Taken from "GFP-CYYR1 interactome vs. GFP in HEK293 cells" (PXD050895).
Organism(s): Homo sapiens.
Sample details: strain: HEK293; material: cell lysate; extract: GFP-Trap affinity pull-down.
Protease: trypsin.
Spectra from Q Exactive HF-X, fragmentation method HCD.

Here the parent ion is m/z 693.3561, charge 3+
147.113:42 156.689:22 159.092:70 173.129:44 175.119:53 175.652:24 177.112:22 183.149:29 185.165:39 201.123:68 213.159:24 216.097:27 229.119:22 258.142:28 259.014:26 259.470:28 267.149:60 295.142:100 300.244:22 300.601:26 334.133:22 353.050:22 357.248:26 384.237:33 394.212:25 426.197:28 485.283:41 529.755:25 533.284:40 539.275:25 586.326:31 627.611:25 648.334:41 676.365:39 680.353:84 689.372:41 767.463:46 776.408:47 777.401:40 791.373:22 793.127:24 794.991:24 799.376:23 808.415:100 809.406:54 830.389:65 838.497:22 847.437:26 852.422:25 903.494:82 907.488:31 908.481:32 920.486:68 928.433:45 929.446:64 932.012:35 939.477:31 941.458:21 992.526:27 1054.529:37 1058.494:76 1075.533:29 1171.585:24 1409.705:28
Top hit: KGSVDEDVVELVQFLNMR
Confidence: 0.90
Formula: C90H148N24O30S
Calculated monoisotopic mass: 2077.0514 Da
Matched intensity: 26%
Backbone bonds with an ion: 8 of 17
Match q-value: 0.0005
Protein match: tRNA wybutosine-synthesizing protein 3 homolog (TYW3, Q6IPR3)
Protein's organism: Homo sapiens
Precursor neutral mass: 2077.046 Da
Order not shown by the fragments: K1-V8, L15-M17
Assigned peaks:
147.113 42 unknown
156.689 22 unknown
159.092 70 unknown
173.129 44 unknown
175.119 53 y1
175.652 24 unknown
177.112 22 unknown
183.149 29 unknown
185.165 39 unknown
201.123 68 unknown
213.159 24 unknown
216.097 27 unknown
229.119 22 unknown
258.142 28 unknown
259.014 26 unknown
259.470 28 unknown
267.149 60 y4++
295.142 100 unknown
300.244 22 unknown
300.601 26 unknown
334.133 22 unknown
353.050 22 unknown
357.248 26 unknown
384.237 33 unknown
394.212 25 unknown
426.197 28 unknown
485.283 41 unknown
529.755 25 b10++
533.284 40 y4
539.275 25 unknown
586.326 31 unknown
627.611 25 unknown
648.334 41 unknown
676.365 39 unknown
680.353 84 y5
689.372 41 unknown
767.463 46 unknown
776.408 47 unknown
777.401 40 unknown
791.373 22 y6-NH3
793.127 24 unknown
794.991 24 unknown
799.376 23 unknown
808.415 100 y6
809.406 54 unknown
830.389 65 b8
838.497 22 unknown
847.437 26 unknown
852.422 25 unknown
903.494 82 unknown
907.488 31 y7
908.481 32 unknown
920.486 68 unknown
928.433 45 unknown
929.446 64 b9
932.012 35 unknown
939.477 31 unknown
941.458 21 unknown
992.526 27 unknown
1054.529 37 unknown
1058.494 76 b10
1075.533 29 unknown
1171.585 24 b11
1409.705 28 unknown